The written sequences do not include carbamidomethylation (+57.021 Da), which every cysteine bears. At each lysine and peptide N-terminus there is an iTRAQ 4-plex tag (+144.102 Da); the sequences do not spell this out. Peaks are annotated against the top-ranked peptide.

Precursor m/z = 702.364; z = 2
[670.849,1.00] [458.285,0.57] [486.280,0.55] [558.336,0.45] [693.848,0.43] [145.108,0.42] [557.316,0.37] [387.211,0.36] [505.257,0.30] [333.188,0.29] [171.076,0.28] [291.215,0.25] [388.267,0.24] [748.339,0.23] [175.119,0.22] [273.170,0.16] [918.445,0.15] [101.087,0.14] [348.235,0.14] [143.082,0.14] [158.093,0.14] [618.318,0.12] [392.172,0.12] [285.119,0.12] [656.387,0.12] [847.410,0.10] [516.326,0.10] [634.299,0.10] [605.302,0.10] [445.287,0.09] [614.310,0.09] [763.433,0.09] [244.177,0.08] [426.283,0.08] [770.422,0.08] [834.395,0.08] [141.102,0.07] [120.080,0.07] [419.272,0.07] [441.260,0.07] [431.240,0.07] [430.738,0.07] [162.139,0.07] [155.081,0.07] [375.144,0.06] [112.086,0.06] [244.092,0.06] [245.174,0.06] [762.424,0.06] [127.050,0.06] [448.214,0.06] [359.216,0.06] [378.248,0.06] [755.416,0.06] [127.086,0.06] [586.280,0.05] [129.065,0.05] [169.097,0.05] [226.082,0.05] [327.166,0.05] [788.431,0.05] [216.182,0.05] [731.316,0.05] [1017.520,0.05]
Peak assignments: 112.09 imm(R-NH3) | 145.11 whole tag | 158.09 y1-NH3 | 175.12 y1 | 226.08 int. NE-H2O | 244.09 int. NE | 245.17 a1 | 273.17 b1 | 359.22 a2 | 375.14 y3-NH3 | 387.21 b2 | 392.17 y3 | 458.29 a3 | 486.28 b3 | 505.26 y4 | 557.32 b4 | 634.30 y5 | 656.39 b5 | 693.85 precursor-NH3++ | 731.32 y6-NH3 | 748.34 y6 | 770.42 b6 | 847.41 y7 | 918.45 y8 | 1017.52 y9
Putative peptide: QNVAVNELCGR (99%)
Modifications: only the fixed ones
Monoisotopic mass: 1402.7109 Da
Explained intensity: 49%
Bond coverage: 9 of 10
Species: Homo sapiens
Observed mass: 1402.713 Da

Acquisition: In terms of species, the sample is from Homo sapiens. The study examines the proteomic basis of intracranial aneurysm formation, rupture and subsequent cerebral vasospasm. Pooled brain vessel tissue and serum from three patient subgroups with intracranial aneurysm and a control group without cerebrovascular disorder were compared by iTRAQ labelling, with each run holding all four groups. Recorded for this sample: material: brain vessel tissue; groups in itraq mix: control and three intracranial aneurysm subgroups (pooled). Protease: trypsin. The measurements used LTQ Orbitrap as the mass spectrometer and HCD for fragmentation.